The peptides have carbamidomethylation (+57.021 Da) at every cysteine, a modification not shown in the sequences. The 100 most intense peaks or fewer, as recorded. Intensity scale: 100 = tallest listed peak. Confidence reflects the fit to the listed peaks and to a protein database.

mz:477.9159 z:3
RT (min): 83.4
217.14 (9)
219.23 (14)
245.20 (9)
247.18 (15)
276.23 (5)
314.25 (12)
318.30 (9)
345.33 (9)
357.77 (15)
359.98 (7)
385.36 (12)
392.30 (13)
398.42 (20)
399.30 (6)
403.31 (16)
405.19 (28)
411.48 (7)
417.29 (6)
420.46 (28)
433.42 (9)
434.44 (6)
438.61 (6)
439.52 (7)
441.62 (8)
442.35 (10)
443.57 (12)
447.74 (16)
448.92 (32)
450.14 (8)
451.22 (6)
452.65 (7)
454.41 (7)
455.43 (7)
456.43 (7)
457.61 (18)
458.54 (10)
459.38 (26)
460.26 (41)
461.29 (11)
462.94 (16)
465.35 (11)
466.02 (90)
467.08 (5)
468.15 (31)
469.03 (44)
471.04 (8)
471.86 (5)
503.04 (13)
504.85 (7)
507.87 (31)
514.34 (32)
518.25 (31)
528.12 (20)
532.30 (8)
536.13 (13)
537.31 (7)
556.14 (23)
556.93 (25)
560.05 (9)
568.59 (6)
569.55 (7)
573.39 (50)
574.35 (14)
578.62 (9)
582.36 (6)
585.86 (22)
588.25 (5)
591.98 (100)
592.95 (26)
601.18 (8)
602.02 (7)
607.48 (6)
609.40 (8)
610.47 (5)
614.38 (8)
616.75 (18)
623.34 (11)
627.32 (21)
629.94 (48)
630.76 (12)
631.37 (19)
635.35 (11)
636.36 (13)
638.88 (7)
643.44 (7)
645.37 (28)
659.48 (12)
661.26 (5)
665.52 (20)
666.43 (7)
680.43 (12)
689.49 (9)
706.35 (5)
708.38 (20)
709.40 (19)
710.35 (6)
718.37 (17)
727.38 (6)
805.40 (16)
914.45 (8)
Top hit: AAGGAAEVSSILEEK
Confidence: high
Mods: none; Chemical formula: C60H102N16O24; Precursor mass error: +0.4 ppm; Bonds covered: 11 of 14; Precursor neutral mass: 1430.726 Da; Termini: one end was not made by the enzyme; Order not fixed by the main ion series: A5-E7
Explained peaks: 276.23 -> y2+ +EK | 405.19 -> y3+ +E | 518.25 -> y4+ +L | 631.37 -> y5+ +I | 718.37 -> y6+ +S | 805.40 -> y7+ +S | 403.31 -> y7++ | 588.25 -> y11++ | 616.75 -> y12++ +G | 645.37 -> y13++ +G | 528.12 -> b7+ | 627.32 -> b8+ +V | 314.25 -> b8++ | 357.77 -> b9++ +S | 914.45 -> b11+ +SI | 514.34 -> b12++ +L | 643.44 -> b14++ +EE | 448.92 -> b11-H2O++

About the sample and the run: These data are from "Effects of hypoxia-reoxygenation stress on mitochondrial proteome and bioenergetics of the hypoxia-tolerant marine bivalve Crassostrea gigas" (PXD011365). The sample derives from Magallana gigas. Recorded for this sample: material: gill mitochondria; extract: phosphoprotein-enriched mitochondrial proteins. Digestion was done with trypsin. Fragmentation type: CID. The fragment scans are low resolution (about ±0.5 m/z).